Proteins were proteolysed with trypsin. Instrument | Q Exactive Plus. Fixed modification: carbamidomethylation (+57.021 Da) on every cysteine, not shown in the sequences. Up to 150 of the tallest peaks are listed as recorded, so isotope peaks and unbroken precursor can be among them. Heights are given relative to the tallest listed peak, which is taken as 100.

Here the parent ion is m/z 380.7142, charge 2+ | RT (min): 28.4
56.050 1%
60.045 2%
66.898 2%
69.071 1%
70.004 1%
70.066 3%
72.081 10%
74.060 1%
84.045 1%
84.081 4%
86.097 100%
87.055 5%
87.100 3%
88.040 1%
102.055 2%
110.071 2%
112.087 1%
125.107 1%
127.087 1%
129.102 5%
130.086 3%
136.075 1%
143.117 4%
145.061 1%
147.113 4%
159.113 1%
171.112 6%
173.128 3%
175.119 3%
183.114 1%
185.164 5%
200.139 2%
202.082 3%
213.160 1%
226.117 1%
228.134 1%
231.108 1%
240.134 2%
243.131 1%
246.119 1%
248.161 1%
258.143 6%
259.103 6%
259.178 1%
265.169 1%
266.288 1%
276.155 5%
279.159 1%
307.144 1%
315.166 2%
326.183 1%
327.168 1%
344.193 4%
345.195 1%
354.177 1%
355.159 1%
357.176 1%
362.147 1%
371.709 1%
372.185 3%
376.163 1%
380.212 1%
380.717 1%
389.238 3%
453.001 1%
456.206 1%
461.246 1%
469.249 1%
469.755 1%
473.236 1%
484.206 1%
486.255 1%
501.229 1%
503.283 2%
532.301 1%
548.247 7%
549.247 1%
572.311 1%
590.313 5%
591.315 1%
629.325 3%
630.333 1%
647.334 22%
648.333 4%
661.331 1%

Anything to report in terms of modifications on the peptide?
Nope.

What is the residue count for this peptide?
Number of residues: 7.

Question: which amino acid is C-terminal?
Residue: lysine (K).

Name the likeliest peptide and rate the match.
LGSNIEK
Posterior probability: 0.99
Also possible: -

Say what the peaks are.
- immonium S, 60.045
- immonium E-H2O, 84.045
- immonium K-NH3, 84.081
- immonium L/I, 86.097
- immonium N, 87.055
- immonium L/I isotope, 87.100
- immonium E, 102.055
- y1-H2O, 129.102
- y1-NH3, 130.086
- a2, 143.117
- int. GS, 145.061
- y1, 147.113
- b2, 171.112
- int. NI-CO, 200.139
- int. SN, 202.082
- int. NI, 228.134
- b3-H2O, 240.134
- int. IE, 243.131
- b3, 258.143
- int. GSN, 259.103
- y2, 276.155
- y6-H2O++, 315.166
- a4, 344.193
- a4 isotope, 345.195
- b4-H2O, 354.177
- b4-NH3, 355.159
- int. NIE, 357.176
- p-H2O++, 371.709
- b4, 372.185
- y3, 389.238
- y4-NH3, 486.255
- y4, 503.283
- y5, 590.313
- y5 isotope, 591.315
- y6-H2O, 629.325
- y6-H2O isotope, 630.333
- y6, 647.334
- y6 isotope, 648.333